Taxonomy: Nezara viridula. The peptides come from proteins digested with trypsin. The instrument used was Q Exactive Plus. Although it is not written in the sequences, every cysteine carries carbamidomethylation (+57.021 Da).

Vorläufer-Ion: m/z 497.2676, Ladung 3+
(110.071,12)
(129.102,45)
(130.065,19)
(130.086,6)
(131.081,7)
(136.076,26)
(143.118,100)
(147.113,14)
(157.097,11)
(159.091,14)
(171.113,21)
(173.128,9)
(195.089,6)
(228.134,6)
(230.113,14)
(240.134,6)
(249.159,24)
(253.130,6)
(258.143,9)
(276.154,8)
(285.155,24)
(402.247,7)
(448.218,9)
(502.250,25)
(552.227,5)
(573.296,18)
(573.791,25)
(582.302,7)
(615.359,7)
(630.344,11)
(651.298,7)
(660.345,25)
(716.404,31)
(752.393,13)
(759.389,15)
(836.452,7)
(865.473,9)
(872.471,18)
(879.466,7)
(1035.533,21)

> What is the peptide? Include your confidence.
GLGVQYIEKPEEK
Confidence: 0.99

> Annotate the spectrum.
y1 = 147.113 | y2 = 276.154 | y4 = 502.250 | y5 = 630.344 | y6 = 759.389 | y7 = 872.471 | y8 = 1035.533 | y9²⁺ = 582.302 | y11²⁺ = 660.345 | b2 = 171.113 | b3 = 228.134 | y1-H2O = 129.102 | y1-NH3 = 130.086 | y2-H2O = 258.143 | y9-H2O²⁺ = 573.296 | y9-NH3²⁺ = 573.791 | a2 = 143.118 | GV internal = 157.097 | GVQ internal = 285.155 | GVQY internal = 448.218 | immonium Y = 136.076